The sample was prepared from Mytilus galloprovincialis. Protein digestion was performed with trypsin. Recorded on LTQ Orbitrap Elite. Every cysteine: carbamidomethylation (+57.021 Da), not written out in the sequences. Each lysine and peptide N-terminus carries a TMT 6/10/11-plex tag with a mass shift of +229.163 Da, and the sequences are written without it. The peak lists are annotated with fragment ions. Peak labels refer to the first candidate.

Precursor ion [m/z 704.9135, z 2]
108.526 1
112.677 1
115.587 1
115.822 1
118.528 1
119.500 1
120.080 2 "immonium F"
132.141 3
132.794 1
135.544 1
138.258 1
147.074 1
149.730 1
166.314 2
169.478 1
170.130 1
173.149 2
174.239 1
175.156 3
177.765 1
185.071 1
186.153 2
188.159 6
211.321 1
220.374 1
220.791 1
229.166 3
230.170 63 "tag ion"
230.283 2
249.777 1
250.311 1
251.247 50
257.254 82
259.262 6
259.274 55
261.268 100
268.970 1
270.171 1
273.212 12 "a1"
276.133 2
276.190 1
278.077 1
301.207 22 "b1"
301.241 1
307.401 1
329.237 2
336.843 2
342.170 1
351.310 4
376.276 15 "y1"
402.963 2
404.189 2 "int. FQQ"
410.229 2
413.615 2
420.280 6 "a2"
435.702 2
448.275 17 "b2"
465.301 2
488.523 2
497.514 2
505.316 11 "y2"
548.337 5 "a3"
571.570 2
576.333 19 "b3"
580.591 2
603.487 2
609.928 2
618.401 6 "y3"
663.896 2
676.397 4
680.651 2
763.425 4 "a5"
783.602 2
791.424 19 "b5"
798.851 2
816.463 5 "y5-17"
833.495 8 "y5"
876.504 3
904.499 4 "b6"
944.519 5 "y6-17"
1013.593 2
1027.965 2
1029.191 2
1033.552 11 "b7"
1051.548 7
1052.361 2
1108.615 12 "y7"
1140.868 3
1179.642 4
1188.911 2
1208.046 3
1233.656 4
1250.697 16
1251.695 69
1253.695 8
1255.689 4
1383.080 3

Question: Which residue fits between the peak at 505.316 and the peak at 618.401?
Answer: The spacing comes out at 113.085. That corresponds to leucine or isoleucine (L/I), residue mass 113.084.

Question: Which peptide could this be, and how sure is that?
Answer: AFQQSIEK (95%)

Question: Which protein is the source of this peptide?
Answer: Aminopeptidase (MGAL_10B092216A, A0A8B6HNS1), residues 917 to 924.

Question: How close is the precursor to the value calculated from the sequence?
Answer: The mass error is -0.2 ppm, as the calculated m/z is 704.9137.

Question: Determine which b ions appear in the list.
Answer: b1, b2, b3, b5, b6 and b7.